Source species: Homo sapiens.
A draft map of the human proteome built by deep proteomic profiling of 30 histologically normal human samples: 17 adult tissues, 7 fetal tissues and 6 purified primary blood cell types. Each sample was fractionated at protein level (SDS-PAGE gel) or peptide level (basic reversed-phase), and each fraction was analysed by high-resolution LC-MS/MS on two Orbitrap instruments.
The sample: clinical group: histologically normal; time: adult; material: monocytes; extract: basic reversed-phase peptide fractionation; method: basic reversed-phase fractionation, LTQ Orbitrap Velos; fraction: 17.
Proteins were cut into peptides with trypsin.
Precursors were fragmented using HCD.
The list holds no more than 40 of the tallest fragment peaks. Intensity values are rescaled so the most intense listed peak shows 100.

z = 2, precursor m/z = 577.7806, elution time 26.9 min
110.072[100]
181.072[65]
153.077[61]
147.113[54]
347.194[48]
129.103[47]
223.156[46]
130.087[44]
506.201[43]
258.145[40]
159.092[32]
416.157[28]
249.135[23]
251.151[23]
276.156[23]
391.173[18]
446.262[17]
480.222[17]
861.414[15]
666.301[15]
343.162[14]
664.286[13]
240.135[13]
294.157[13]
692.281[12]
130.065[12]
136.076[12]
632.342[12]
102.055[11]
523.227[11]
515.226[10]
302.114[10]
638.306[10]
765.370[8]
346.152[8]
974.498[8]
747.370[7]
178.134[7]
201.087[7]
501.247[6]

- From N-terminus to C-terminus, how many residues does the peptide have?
  Residue count: 9.

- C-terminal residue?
  Residue: lysine (K).

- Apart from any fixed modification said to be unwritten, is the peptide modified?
  The answer is yes: carbamylation on the N-terminus.

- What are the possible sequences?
  [+43.0058]-HINDWVAEK
Conf.: 0.99
Other candidates: none found

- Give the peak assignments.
  102.055: E immonium; 110.072: H immonium; 129.103: y1-H2O; 130.087: y1-NH3; 147.113: y1; 153.077: a1; 159.092: W immonium; 181.072: b1; 201.087: internal AE; 258.145: y2-H2O; 276.156: y2; 294.157: b2; 302.114: internal DW; 343.162: internal IND; 346.152: b5-H2O^2+; 347.194: y3; 391.173: b3-NH3; 416.157: internal NDW; 446.262: y4; 506.201: b4-NH3; 515.226: internal NDWV; 523.227: b4; 632.342: y5; 692.281: b5-NH3; 747.370: y6; 861.414: y7; 974.498: y8

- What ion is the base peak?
  At m/z 110.072 the ion is H immonium, which denotes the immonium ion of histidine.

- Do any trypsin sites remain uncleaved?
  None.